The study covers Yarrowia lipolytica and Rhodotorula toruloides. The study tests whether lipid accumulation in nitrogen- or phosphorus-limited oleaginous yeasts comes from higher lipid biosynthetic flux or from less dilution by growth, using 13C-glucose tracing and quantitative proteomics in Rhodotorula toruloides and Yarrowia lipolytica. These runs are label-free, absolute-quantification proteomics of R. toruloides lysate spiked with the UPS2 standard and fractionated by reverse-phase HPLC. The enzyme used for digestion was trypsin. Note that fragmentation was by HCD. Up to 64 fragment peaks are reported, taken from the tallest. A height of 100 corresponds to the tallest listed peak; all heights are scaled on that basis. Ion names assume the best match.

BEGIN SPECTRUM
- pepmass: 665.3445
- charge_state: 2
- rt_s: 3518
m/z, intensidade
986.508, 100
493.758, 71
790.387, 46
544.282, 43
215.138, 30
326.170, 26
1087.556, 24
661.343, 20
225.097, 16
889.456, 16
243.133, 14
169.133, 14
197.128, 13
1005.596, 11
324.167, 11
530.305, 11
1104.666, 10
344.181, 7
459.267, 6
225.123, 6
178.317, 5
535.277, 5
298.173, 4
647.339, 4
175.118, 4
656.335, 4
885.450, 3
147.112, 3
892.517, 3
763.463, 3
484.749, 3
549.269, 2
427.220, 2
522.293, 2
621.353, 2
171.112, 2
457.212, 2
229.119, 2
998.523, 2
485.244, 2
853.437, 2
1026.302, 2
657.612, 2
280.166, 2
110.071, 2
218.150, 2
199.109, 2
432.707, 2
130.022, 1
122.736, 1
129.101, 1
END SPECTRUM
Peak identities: y1 +R = 175.118 | y4 +NAV = 459.267 | y5 +A = 530.305 | y6 +M = 661.343 | y7 +E = 790.387 | y8 +V = 889.456 | y9 +P = 986.508 | y9^2+ = 493.758 | y10 +T = 1087.556 | y10^2+ = 544.282 | b2 +EI = 243.133 | b3 +T = 344.181 | y9-H2O^2+ = 484.749 | y9-NH3^2+ = 485.244 | y10-H2O^2+ = 535.277 | b2-H2O = 225.123 | b3-H2O = 326.170 | b5-H2O = 522.293 | a2 = 215.138 | parent-H2O^2+ = 656.335 | int. PV-CO = 169.133 | int. AV = 171.112 | int. PV = 197.128 | int. TP = 199.109 | int. VE = 229.119 | int. TPV-H2O = 280.166 | int. TPV = 298.173 | int. TPVE = 427.220 | int. PVEM = 457.212
ID: EITPVEMANAVR, probability 99%
Modified residues: none; Calculated mass: 1328.6758 Da; Error: -1.0 ppm; Share of listed intensity explained: 84%; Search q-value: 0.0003; Observed mass: 1328.674 Da